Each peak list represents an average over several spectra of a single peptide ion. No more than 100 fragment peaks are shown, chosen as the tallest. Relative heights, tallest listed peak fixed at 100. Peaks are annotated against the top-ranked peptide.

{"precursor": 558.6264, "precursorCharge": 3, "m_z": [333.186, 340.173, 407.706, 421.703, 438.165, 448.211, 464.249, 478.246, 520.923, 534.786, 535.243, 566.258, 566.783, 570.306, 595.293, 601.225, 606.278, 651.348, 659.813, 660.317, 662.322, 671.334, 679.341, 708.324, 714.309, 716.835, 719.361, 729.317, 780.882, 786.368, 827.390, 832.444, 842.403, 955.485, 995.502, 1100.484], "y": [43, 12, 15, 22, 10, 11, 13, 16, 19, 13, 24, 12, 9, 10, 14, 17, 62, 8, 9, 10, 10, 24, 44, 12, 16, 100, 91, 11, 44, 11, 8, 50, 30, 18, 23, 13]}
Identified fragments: [(333.186, "y2 +WK"), (448.211, "y3 +D"), (535.243, "y4 +S"), (606.278, "y5 +A"), (719.361, "y6 +I"), (832.444, "y7 +I"), (995.502, "y8 +Y"), (566.783, "y9 2+ +H"), (595.293, "y10 2+ +G"), (659.813, "y11 2+ +E"), (716.835, "y12 2+ +N"), (780.882, "y13 2+ +K"), (520.923, "y13 3+"), (679.341, "b6"), (340.173, "b6 2+"), (842.403, "b7 +Y"), (421.703, "b7 2+"), (955.485, "b8 +I"), (478.246, "b8 2+"), (534.786, "b9 2+ +I"), (570.306, "b10 2+ +A"), (671.334, "b12 2+ +SD"), (708.324, "y12-NH3 2+"), (662.322, "b6-NH3"), (651.348, "a6"), (438.165, "NEGH internal"), (660.317, "y11 2+ iso1")]
Rank 1: LKNEGHYIIASDWK, confident
Modified residues: none
Cleavages seen: 12 of 13

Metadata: The sample analysed here came from Zea mays. Fragmentation = CID.